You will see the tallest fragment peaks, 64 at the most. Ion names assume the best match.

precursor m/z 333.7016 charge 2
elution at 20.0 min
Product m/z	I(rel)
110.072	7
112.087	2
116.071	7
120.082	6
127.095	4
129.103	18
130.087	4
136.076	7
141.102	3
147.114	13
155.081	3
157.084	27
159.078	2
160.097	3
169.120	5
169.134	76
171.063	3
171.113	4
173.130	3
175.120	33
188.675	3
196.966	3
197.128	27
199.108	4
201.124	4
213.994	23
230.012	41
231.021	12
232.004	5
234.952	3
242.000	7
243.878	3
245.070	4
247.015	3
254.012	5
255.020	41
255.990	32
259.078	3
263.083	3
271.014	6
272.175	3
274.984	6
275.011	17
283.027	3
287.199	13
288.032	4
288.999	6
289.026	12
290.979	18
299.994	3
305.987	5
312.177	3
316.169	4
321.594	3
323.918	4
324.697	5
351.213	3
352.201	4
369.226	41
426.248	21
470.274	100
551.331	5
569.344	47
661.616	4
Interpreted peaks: 175.120 [y_1]; 272.175 [y_2]; 369.226 [y_3]; 470.274 [y_4]; 569.344 [y_5]; 197.128 [b_2]; 351.213 [y_3-H2O]; 352.201 [y_3-NH3]; 551.331 [y_5-H2O]; 169.134 [a_2]; 324.697 [precursor-H2O(2+)]; 171.113 [int TP-CO]; 173.130 [int VT-CO]; 199.108 [int TP]; 201.124 [int VT]; 112.087 [imm R-NH3]
Peptide candidates: {"PVTPPR": "confident, 98%"}
Calculated monoisotopic mass: 665.3861 Da
Mass error: +3.9 ppm
Intensity explained: 45%
Cleavages seen: 5 of 5
Measured neutral mass: 665.389 Da
Order not shown by the fragments: none

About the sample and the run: The material is from Homo sapiens. Precursor fragmentation: HCD.